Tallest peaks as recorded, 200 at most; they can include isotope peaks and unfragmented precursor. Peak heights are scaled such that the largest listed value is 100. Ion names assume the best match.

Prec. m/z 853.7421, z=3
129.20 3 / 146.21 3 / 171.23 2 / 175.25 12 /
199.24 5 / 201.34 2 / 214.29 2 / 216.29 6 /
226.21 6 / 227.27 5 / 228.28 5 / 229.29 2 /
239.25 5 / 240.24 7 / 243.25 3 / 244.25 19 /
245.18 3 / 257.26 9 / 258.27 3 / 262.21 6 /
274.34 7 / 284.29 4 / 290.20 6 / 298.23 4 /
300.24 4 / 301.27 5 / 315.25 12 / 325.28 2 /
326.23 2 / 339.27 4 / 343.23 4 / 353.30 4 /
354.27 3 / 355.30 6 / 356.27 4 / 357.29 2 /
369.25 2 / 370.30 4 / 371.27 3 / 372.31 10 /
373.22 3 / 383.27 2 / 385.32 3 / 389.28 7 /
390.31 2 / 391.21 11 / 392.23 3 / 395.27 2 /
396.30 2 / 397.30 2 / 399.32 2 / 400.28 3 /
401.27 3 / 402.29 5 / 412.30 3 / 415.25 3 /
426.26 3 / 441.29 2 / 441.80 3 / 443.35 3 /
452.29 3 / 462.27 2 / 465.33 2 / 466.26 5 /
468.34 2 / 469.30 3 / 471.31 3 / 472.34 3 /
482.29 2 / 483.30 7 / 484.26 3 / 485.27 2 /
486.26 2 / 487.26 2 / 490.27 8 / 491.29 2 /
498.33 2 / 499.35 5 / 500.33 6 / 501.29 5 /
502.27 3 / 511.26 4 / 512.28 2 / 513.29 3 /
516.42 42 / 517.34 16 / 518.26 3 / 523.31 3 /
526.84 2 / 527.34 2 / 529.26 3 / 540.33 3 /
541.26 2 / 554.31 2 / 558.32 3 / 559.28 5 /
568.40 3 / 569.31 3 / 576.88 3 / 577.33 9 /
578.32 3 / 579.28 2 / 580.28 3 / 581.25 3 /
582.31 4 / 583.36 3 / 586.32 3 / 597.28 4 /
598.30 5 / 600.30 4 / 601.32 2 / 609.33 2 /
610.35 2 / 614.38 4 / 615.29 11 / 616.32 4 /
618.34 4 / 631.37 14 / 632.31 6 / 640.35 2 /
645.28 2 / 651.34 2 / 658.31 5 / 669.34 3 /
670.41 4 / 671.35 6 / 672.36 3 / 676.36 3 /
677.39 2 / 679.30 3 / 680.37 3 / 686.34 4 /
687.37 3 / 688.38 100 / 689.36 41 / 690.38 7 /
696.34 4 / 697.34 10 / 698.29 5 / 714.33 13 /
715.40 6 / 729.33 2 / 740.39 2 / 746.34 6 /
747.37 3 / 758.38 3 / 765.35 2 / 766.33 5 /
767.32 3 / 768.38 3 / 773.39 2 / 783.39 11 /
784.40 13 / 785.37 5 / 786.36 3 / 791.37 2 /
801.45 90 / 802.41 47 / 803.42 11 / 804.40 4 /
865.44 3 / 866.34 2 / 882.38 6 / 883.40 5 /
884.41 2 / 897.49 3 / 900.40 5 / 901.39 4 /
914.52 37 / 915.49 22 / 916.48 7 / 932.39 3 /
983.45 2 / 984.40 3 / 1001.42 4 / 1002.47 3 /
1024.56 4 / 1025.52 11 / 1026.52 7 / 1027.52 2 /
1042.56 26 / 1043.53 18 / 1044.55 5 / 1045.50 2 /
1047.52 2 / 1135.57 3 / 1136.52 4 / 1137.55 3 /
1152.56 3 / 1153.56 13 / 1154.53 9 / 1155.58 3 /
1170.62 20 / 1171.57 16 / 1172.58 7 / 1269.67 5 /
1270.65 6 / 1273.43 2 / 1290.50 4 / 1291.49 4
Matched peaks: y1 at 175.25, b2 at 244.25, y2-NH3 at 257.26, b3 at 315.25, b4 at 372.31, b4 iso1 at 373.22, y3 at 402.29, b5 at 500.33, y4 at 516.42, y4 iso1 at 517.34, b6 at 615.29, b6 iso1 at 616.32, y5 at 631.37, y5 iso1 at 632.31, y6 at 688.38, y6 iso1 at 689.36, b7-NH3 at 697.34, b7-NH3 iso1 at 698.29, b7 at 714.33, b7 iso1 at 715.40, b8-H2O or y7-H2O at 783.39, b8-NH3 or y7-NH3 at 784.40, y7 or b8 at 801.45, b9 at 900.40, b9 iso1 at 901.39, y8 at 914.52, y8 iso1 at 915.49, b10 at 1001.42, b10 iso1 at 1002.47, y9-NH3 at 1025.52, y9-NH3 iso1 at 1026.52, y9 at 1042.56, y9 iso1 at 1043.53, y10-NH3 at 1153.56, y10-NH3 iso1 at 1154.53, y10 at 1170.62, y10 iso1 at 1171.57, b12 at 1290.50, b12 iso1 at 1291.49
First choice: NEAGQDVSVTC(+57.02)EVQQLLGDNQVR
ID confidence: 99%
Modified residues: carbamidomethylation on C11 | Calculated monoisotopic mass: 2558.2031 Da | Precursor error: +0.5 ppm | Explained intensity: 52% | Cleavages seen: 17 of 22 | Protein match: ATP synthase subunit beta (atpD, Q10Z38) | Protein positions: 43-65 | Taxon: Trichodesmium erythraeum | Neutral mass: 2558.204 Da | Residues whose order the peaks leave open: N1-E2, S8-V9, C11-E12, Q21-V22

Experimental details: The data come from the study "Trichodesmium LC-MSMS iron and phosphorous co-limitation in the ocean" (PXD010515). The sample under study is from Trichodesmium erythraeum IMS101. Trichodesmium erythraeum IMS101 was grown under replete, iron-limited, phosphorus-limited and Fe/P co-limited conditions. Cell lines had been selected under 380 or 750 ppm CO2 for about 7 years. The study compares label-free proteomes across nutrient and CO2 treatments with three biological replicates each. The digestion used trypsin. The measurements were made on Orbitrap Fusion. MS2 resolution: low (0.5 m/z tolerance).